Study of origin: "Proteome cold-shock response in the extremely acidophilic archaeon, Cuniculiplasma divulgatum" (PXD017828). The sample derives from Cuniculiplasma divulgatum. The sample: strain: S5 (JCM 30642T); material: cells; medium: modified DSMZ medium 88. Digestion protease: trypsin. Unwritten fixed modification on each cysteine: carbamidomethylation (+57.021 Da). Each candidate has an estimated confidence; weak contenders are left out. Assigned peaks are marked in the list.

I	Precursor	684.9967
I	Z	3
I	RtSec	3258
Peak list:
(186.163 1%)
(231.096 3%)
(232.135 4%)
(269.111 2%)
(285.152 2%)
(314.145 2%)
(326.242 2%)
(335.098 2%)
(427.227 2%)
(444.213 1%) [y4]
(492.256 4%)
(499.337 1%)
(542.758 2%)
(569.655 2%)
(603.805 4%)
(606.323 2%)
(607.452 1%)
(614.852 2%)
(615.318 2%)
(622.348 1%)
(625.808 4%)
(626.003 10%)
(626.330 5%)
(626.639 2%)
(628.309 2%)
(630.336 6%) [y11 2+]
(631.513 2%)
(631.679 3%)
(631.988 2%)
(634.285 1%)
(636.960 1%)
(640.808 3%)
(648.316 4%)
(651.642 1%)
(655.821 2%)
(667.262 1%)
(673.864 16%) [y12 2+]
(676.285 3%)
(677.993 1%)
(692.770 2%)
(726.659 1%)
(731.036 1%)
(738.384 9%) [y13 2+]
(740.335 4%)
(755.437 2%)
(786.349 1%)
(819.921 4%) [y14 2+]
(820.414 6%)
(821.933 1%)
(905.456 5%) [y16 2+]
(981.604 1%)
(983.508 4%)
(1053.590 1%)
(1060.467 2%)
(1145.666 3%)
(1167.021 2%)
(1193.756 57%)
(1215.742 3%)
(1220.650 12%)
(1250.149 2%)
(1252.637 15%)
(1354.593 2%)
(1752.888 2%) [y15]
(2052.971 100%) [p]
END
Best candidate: ENGNYESGVNYILRPDGR (prob. 90%)
Calculated monoisotopic mass: 2051.9661 Da
Cleavages seen: 7 of 17
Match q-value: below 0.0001
Species: Cuniculiplasma divulgatum
Precursor neutral mass: 2051.968 Da
Order not shown by the fragments: E1-N2, G8-R14, P15-R18